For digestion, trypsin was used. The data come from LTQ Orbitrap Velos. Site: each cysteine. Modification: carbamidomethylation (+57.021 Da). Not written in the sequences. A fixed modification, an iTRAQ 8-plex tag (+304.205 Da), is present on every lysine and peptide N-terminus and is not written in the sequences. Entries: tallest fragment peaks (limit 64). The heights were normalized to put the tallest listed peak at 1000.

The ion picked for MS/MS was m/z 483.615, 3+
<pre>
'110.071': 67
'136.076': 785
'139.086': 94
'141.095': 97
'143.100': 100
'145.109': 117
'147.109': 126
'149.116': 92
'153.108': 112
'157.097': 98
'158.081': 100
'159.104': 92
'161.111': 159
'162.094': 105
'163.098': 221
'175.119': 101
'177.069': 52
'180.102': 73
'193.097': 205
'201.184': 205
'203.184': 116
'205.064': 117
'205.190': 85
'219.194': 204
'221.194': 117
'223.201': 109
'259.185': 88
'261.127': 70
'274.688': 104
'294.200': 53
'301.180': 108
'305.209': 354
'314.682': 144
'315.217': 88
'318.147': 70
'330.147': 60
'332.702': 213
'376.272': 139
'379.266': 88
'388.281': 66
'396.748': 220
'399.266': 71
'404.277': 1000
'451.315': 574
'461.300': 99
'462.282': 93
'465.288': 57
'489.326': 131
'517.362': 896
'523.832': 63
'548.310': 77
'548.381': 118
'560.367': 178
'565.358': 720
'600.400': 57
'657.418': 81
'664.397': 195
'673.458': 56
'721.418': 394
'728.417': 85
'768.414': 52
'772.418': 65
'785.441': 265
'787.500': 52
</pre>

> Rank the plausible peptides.
VLM(+15.99)GYNK
Reliability: 99%

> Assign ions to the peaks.
136.08 -> immonium Y, 177.07 -> internal M(+15.99)G-CO, 205.06 -> internal M(+15.99)G, 261.13 -> internal LM(+15.99), 305.21 -> whole tag, 318.15 -> internal LM(+15.99)G, 404.28 -> b1, 451.32 -> y1, 462.28 -> precursor-CH4SO+++, 517.36 -> b2, 565.36 -> y2, 600.40 -> b3-CH4SO, 657.42 -> b4-CH4SO, 664.40 -> b3, 721.42 -> b4, 728.42 -> y3, 768.41 -> y4-NH3, 785.44 -> y4